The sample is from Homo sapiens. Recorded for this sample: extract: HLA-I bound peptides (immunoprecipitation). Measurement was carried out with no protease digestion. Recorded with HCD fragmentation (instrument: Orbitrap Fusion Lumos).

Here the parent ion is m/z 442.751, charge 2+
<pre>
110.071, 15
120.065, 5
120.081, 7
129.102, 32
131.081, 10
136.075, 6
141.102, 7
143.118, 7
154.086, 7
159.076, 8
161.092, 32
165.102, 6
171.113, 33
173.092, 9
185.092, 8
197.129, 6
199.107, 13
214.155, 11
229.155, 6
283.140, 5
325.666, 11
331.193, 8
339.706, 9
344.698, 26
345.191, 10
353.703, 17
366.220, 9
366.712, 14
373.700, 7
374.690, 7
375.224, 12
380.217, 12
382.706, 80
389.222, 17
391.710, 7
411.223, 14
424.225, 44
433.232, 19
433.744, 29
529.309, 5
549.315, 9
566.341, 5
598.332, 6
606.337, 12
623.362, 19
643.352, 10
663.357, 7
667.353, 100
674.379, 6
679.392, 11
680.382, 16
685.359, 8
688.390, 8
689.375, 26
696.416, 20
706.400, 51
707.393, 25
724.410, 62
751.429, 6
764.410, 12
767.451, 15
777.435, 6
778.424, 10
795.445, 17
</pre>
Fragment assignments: 161.092 y2, 643.352 y7, 566.341 b5, 623.362 b6, 724.410 b7, 795.445 b8, 549.315 b5-NH3, 606.337 b6-NH3, 706.400 b7-H2O, 353.703 b7-H2O^2, 777.435 b8-H2O, 778.424 b8-NH3, 389.222 b8-H2O^2, 214.155 a2, 696.416 a7, 767.451 a8, 433.744 parent-H2O^2
Candidates:
1) QLRPAGTAA, probability 99%
Modified residues: none
Molecular formula: C37H65N13O12
Calculated monoisotopic mass: 883.4876 Da
Intensity explained: 32%
Bond coverage: 5 of 8
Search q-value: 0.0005
Protein match: KN motif and ankyrin repeat domain-containing protein 2 (KANK2, Q63ZY3)
Protein positions: 546-554
Measured neutral mass: 883.487 Da
Order not shown by the fragments: Q1-L2, R3-A5